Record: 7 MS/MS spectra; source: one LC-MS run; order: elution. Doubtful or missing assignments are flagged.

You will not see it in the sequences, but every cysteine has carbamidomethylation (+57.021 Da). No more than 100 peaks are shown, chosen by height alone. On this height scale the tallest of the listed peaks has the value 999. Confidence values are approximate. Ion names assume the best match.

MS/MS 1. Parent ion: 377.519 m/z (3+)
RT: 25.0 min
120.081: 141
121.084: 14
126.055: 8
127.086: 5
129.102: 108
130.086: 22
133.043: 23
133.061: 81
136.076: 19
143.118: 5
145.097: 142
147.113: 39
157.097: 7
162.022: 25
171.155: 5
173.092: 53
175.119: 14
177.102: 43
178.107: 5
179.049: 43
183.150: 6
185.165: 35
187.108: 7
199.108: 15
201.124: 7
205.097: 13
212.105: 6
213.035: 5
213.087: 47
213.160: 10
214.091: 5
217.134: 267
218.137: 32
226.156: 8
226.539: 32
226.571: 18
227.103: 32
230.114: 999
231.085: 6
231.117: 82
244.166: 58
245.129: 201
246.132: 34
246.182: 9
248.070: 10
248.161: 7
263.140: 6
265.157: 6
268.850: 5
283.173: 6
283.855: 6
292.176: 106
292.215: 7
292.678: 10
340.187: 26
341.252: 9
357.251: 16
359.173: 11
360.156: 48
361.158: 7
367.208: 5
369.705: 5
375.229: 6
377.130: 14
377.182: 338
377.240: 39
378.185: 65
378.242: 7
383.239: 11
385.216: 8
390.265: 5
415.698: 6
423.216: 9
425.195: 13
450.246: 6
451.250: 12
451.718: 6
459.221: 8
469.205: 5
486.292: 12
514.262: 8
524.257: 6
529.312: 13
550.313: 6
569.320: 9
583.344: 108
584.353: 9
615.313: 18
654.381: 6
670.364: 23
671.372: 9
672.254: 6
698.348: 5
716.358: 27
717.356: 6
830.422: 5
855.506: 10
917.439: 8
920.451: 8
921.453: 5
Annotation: 147.113 (y(1) +K), 246.182 (y(2) +V), 383.239 (y(3) +H), 569.320 (y(4) +W), 670.364 (y(5) +T), 415.698 (y(6)²⁺ +C), 917.439 (y(7) +S), 459.221 (y(7)²⁺), 129.102 (y(1)-H2O), 130.086 (y(1)-NH3), 133.043 (C(cam) immonium), 671.372 (y(5)+i)
Best match: GGVSCTWHVK
Estimated probability: 55%

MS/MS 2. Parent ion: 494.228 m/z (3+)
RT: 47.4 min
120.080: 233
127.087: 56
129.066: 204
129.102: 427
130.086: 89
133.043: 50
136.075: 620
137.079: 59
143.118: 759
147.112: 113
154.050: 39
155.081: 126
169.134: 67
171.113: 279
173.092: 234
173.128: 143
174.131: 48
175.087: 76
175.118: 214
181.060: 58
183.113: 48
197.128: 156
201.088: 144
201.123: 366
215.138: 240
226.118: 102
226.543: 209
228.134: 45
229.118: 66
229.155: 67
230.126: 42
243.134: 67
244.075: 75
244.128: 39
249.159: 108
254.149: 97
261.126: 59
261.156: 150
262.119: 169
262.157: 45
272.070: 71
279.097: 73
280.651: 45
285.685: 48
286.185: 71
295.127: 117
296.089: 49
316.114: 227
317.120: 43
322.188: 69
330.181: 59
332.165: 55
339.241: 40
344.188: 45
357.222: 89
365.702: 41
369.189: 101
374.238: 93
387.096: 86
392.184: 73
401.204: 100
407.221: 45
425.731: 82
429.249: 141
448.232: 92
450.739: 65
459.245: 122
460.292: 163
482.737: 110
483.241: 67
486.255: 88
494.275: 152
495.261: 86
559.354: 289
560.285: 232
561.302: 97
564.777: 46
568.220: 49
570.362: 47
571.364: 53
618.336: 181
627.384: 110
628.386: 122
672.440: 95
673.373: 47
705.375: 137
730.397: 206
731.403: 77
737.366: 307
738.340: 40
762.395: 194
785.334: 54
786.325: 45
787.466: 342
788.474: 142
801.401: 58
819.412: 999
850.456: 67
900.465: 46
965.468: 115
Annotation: 175.118 (y(1) +R), 322.188 (y(2) +F), 459.245 (y(3) +H), 230.126 (y(3)²⁺), 560.285 (y(4) +T), 280.651 (y(4)²⁺), 673.373 (y(5) +L), 730.397 (y(6) +G), 365.702 (y(6)²⁺), 482.737 (y(8)²⁺ +SM(+15.99)), 900.465 (y(8)-CH4SO), 450.739 (y(8)-CH4SO²⁺), 272.070 (b(2)-NH3), 387.096 (b(3)-NH3), 120.080 (F immonium), 133.043 (C(cam) immonium), 483.241 (y(8)²⁺+i), 731.403 (y(6)+i)
Best match: QCDLSM(+15.99)GLTHFR
Estimated probability: 90%
Modified residues: oxidation on M6
Bonds covered: 7 of 11
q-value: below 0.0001
Protein's organism: Fervidobacterium pennivorans
Cleavage: one end was not made by the enzyme
Order not fixed by the main ion series: Q1-L4, S5-M6

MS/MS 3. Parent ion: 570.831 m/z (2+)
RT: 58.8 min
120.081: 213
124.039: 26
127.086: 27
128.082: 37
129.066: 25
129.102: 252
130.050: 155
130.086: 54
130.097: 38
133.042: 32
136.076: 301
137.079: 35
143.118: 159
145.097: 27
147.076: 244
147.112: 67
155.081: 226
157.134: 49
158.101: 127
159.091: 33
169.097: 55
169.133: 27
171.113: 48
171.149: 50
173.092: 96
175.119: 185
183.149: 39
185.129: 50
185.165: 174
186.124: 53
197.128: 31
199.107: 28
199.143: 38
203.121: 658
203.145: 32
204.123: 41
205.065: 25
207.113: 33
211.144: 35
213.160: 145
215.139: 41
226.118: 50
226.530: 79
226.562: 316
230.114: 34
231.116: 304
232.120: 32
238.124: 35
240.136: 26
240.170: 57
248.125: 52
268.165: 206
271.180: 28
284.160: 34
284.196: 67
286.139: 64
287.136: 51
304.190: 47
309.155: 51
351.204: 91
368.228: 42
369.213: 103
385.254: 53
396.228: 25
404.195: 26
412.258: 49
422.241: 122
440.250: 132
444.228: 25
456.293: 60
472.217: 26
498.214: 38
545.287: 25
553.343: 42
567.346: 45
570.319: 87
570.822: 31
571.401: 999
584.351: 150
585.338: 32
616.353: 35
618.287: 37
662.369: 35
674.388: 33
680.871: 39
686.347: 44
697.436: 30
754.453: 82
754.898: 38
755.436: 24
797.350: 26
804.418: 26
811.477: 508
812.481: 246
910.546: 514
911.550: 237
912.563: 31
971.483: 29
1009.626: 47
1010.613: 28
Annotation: 175.119 (y(1) +R), 385.254 (y(3) +PI), 456.293 (y(4) +A), 584.351 (y(5) +Q), 697.436 (y(6) +I), 754.453 (y(7) +G), 811.477 (y(8) +G), 910.546 (y(9) +V), 231.116 (b(2) +MV), 444.228 (b(5) +VGG), 271.180 (y(2)-NH3), 368.228 (y(3)-NH3), 203.121 (a(2)), 204.123 (a(2)+i), 232.120 (b(2)+i), 812.481 (y(8)+i), 911.550 (y(9)+i)
Best match: MVVGGIQAPIR
Estimated probability: 99%
Modified residues: none
Bonds covered: 8 of 10
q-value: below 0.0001
Protein's organism: Fervidobacterium pennivorans
Cleavage: one end was not made by the enzyme
Order not fixed by the main ion series: M1-V2, P9-I10

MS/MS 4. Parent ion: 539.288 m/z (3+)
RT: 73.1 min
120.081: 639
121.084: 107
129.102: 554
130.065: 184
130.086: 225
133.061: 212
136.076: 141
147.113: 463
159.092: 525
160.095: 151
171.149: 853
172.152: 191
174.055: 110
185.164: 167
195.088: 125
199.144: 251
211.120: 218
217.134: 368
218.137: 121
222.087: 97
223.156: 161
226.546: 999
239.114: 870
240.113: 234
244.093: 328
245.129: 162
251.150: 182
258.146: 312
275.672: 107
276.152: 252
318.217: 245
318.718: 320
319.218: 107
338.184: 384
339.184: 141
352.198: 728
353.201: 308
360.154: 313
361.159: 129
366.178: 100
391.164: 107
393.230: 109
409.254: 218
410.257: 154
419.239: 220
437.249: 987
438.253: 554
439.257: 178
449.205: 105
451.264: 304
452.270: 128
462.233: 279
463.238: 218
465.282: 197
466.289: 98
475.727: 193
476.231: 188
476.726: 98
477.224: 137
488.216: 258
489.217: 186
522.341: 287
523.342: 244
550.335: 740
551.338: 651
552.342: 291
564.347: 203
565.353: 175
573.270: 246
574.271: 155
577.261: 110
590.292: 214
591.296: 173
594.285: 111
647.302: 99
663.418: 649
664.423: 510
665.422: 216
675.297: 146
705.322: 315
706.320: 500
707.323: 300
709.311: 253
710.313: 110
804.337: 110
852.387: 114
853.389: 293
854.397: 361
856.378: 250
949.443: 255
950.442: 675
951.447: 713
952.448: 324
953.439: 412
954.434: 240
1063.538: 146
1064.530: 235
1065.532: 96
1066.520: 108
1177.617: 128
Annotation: -
Best match: no confident match

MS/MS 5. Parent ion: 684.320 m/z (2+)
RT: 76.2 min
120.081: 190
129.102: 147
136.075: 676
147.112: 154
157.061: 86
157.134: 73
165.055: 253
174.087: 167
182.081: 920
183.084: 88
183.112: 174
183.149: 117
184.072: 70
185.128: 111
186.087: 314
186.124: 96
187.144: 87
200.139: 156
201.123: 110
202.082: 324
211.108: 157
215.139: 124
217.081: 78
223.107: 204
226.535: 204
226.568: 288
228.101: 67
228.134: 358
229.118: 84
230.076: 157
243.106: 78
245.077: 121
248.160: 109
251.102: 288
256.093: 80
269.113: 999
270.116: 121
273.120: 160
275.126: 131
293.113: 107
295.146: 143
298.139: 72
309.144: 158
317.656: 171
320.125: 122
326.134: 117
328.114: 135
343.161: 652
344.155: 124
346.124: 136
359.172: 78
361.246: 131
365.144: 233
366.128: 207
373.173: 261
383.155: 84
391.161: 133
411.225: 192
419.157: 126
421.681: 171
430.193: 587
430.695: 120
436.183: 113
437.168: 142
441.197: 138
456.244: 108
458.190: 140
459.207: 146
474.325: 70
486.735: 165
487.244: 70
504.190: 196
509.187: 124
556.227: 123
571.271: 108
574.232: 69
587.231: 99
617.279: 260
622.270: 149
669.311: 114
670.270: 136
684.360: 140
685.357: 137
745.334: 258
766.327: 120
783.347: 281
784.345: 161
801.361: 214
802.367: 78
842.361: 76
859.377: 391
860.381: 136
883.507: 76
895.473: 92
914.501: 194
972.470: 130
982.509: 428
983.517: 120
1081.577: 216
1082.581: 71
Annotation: 182.081 (y(1) +Y), 269.113 (y(2) +S), 383.155 (y(3) +N), 228.134 (b(2) +LN), 343.161 (b(3) +D), 456.244 (b(4) +L), 571.271 (b(5) +D), 801.361 (b(7) +ET), 251.102 (y(2)-H2O), 365.144 (y(3)-H2O), 366.128 (y(3)-NH3), 436.183 (y(4)-H2O), 437.168 (y(4)-NH3), 211.108 (b(2)-NH3), 326.134 (b(3)-NH3), 783.347 (b(7)-H2O), 200.139 (a(2)), 273.120 (int. ANS), 328.114 (int. DET-H2O), 346.124 (int. DET), 458.190 (int. NDLD), 459.207 (int. LDET), 136.075 (Y immonium), 183.084 (y(1)+i), 270.116 (y(2)+i), 784.345 (b(7)-H2O+i), 802.367 (b(7)+i)
Best match: LNDLDETIANSY
Estimated probability: 99%
Modified residues: none
Bonds covered: 8 of 11
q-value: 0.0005
Protein's organism: Fervidobacterium pennivorans
Cleavage: one end was not made by the enzyme
Order not fixed by the main ion series: L1-N2, E6-T7, I8-A9

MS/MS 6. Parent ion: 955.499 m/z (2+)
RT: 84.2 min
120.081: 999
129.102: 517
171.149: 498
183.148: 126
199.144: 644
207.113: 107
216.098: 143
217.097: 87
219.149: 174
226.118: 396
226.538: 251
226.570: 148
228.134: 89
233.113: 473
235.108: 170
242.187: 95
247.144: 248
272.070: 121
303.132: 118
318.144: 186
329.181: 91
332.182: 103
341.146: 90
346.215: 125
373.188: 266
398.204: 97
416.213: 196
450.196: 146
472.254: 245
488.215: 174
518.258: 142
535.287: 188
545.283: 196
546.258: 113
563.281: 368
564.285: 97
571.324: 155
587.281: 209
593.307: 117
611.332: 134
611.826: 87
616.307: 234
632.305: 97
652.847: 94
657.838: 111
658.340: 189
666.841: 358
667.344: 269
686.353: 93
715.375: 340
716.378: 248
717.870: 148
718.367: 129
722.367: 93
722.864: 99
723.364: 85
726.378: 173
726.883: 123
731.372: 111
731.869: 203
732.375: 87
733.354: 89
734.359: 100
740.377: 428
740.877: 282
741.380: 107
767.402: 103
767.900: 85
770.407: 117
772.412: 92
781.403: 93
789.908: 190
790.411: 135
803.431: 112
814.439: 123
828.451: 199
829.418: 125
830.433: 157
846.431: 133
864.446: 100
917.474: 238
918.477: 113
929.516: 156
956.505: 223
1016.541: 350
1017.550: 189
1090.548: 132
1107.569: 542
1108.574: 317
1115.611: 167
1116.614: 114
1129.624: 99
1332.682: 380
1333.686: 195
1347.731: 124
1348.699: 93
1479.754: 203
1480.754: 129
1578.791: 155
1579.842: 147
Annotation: 233.113 (y(2) +VD), 332.182 (y(3) +V), 803.431 (y(7)), 1347.731 (y(12)), 235.108 (b(2) +FS), 450.196 (b(4) +TN), 563.281 (b(5) +L), 864.446 (b(8) +STL), 1107.569 (b(10) +KD), 1332.682 (b(12) +PQ), 666.841 (b(12)²⁺), 1479.754 (b(13) +F), 740.377 (b(13)²⁺), 1578.791 (b(14) +V), 789.908 (b(14)²⁺), 571.324 (y(10)-H2O²⁺), 217.097 (b(2)-H2O), 318.144 (b(3)-H2O), 546.258 (b(5)-NH3), 632.305 (b(6)-H2O), 733.354 (b(7)-H2O), 846.431 (b(8)-H2O), 1090.548 (b(10)-NH3), 545.283 (b(10)-H2O²⁺), 657.838 (b(12)-H2O²⁺), 658.340 (b(12)-NH3²⁺), 731.372 (b(13)-H2O²⁺), 731.869 (b(13)-NH3²⁺), 781.403 (b(14)-NH3²⁺), 830.433 (b(15)-H2O²⁺), 207.113 (a(2)), 535.287 (a(5)), 171.149 (int. VV-CO), 199.144 (int. VV), 216.098 (int. TN), 219.149 (int. FV-CO), 226.118 (int. PQ), 228.134 (int. NL), 242.187 (int. LK), 247.144 (int. FV), 303.132 (int. STN), 329.181 (int. TNL), 341.146 (int. DPQ), 346.215 (int. FVV), 373.188 (int. PQF), 416.213 (int. STNL), 472.254 (int. PQFV), 488.215 (int. DPQF), 120.081 (F immonium), 564.285 (b(5)+i), 667.344 (b(12)²⁺+i), 732.375 (b(13)-NH3²⁺+i), 740.877 (b(13)²⁺+i), 741.380 (b(13)²⁺+2i), 790.411 (b(14)²⁺+i), 1108.574 (b(10)+i), 1333.686 (b(12)+i), 1480.754 (b(13)+i)
Best match: FSTNLSTLKDPQFVVVD
Estimated probability: 99%
Modified residues: none
Bonds covered: 9 of 16
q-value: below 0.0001
Protein's organism: Fervidobacterium pennivorans
Cleavage: one end was not made by the enzyme
Order not fixed by the main ion series: F1-S2, T3-N4, S6-L8, K9-D10, P11-Q12, V16-D17

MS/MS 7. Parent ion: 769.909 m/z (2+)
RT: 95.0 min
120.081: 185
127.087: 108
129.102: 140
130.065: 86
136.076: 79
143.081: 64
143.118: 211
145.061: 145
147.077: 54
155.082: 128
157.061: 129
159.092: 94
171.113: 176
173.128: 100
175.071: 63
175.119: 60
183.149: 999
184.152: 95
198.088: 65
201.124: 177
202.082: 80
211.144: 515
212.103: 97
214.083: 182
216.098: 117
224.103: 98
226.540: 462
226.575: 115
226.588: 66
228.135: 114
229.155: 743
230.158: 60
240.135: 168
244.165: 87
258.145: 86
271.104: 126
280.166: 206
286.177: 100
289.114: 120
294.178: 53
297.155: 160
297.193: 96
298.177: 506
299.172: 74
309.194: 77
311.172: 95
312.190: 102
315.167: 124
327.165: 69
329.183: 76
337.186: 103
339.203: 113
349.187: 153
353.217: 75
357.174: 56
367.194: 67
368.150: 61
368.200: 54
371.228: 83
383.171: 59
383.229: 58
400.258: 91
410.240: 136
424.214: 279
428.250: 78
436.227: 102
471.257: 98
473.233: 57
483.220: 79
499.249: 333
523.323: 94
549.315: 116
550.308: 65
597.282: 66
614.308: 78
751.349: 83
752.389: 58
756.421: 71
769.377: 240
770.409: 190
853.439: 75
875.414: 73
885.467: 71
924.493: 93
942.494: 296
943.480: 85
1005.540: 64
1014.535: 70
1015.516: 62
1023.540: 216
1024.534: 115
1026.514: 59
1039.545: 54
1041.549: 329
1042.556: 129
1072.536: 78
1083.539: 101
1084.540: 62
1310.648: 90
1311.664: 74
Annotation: 229.155 (y(2) +PL), 286.177 (y(3) +G), 299.172 (b(3) +IAN), 436.227 (b(4) +H), 549.315 (b(5) +L), 1026.514 (b(9)), 1083.539 (b(10) +G), 211.144 (y(2)-H2O), 120.081 (F immonium), 159.092 (W immonium), 230.158 (y(2)+i), 1084.540 (b(10)+i)
Best match: IANHLWSFGGIGGPL
Estimated probability: 90%
Modified residues: none
Bonds covered: 7 of 14
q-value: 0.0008
Protein's organism: Fervidobacterium pennivorans
Cleavage: one end was not made by the enzyme
Order not fixed by the main ion series: I1-N3, W6-G9, I11-G12, P14-L15

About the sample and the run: The sample under study is from Fervidobacterium pennivorans DSM 9078. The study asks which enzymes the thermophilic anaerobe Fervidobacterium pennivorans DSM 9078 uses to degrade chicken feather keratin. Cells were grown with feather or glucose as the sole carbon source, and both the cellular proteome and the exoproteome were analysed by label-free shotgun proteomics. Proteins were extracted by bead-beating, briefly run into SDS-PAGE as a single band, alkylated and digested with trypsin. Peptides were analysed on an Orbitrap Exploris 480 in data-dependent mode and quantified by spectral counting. Sample details: strain: DSM 9078; genome: CP003260. The peptides result from digestion with trypsin. Mass spectrometer used: Orbitrap Exploris 480.